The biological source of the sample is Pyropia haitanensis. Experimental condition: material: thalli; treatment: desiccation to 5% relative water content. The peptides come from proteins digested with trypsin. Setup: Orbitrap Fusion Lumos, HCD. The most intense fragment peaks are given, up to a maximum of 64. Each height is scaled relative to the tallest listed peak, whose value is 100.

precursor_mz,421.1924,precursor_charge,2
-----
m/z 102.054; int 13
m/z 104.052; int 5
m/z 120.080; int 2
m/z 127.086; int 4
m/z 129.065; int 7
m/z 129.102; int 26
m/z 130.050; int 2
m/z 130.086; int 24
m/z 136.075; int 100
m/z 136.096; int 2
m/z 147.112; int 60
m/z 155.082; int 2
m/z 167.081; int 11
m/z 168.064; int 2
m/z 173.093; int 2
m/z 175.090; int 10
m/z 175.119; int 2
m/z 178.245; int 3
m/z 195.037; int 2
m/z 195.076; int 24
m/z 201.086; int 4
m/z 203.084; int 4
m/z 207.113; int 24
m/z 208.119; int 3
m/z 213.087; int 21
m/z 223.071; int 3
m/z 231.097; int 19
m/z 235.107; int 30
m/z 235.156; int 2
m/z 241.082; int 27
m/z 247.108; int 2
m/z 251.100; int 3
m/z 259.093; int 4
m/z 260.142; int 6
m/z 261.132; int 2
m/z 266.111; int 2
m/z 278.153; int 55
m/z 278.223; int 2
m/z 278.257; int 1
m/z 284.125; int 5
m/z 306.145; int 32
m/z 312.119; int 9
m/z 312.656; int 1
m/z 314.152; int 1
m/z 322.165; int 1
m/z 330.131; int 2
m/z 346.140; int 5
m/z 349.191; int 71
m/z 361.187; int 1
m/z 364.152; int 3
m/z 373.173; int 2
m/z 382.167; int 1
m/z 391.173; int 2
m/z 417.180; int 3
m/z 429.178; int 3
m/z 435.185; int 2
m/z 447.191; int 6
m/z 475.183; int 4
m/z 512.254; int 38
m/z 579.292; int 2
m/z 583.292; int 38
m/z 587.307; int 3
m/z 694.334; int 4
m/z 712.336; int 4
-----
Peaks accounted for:
147.112: y1 +K
278.153: y2 +M
349.191: y3 +A
512.254: y4 +Y
583.292: y5 +A
712.336: y6 +E
259.093: b2 +EE
330.131: b3 +A
129.102: y1-H2O
130.086: y1-NH3
260.142: y2-H2O
241.082: b2-H2O
312.119: b3-H2O
475.183: b4-H2O
102.054: a1
231.097: a2
173.093: internal EA-CO
175.090: internal AM-CO
201.086: internal EA
203.084: internal AM
207.113: internal AY-CO
235.107: internal AY
306.145: internal AYA
346.140: internal EAY-H2O
364.152: internal EAY
435.185: internal EAYA
104.052: imm M
136.075: imm Y
208.119: internal AY-CO M+1
Sequences that fit:
1. EEAYAMK, 99%
Mods: none; Formula: C36H56N8O13S; Error: +1.8 ppm; Explained intensity: 82%; Backbone bonds with an ion: 6 of 6; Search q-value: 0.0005; Precursor neutral mass: 840.370 Da; Stretches of unproven order: none